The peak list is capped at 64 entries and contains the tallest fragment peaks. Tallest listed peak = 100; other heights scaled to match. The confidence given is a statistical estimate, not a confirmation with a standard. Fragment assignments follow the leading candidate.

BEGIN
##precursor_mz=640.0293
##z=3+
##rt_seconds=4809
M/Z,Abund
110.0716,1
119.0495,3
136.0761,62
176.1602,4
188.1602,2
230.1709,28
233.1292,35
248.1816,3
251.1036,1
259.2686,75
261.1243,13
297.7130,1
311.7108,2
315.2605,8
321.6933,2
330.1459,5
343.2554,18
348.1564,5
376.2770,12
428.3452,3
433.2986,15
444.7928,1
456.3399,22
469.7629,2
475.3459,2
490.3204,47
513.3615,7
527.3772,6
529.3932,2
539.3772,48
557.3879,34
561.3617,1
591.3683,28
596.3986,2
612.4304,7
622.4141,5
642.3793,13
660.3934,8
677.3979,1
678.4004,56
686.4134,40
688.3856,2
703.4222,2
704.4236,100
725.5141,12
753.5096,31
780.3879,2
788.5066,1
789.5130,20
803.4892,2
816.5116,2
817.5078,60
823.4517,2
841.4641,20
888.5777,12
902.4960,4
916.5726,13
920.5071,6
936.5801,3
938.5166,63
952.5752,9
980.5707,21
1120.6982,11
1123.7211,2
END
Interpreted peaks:
ion	m/z
imm Y	136.0761
whole tag	230.1709
internal YP-CO	233.1292
internal YS	251.1036
internal YP	261.1243
a1	315.2605
internal PYS-H2O	330.1459
b1	343.2554
internal PYS	348.1564
y1	376.2770
a2	428.3452
y2	433.2986
b2	456.3399
y7^2	469.7629
y3	490.3204
a3	529.3932
b3-H2O	539.3772
b3	557.3879
y4	591.3683
y5-H2O	660.3934
y5	678.4004
b4-H2O	686.4134
b4	704.4236
b5-CH4SO	753.5096
a5	789.5130
b5	817.5078
y6-H2O	823.4517
y6	841.4641
b6-CH4SO	916.5726
y7-H2O	920.5071
y7	938.5166
a6	952.5752
b6	980.5707
Candidate: [+229.1629]-LLTM[+15.9949]LYPYSTGGK[+229.1629], 99%
Modifications: a TMT 6/10/11-plex tag on the N-terminus, oxidation on M4 and a TMT 6/10/11-plex tag on K13; Calculated mass: 1917.0687 Da; Precursor mass error: -1.4 ppm; Bond coverage: 12 of 12; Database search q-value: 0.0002; Source protein: D-alanyl-D-alanine carboxypeptidase DacB (dacB, P35150); Location: 208-220; Organism: Bacillus subtilis; Neutral mass: 1917.066 Da

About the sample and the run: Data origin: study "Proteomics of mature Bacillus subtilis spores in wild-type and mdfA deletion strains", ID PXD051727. The sample comes from Bacillus subtilis PY79. The peptides come from proteins digested with trypsin. Which instrument? Orbitrap Fusion.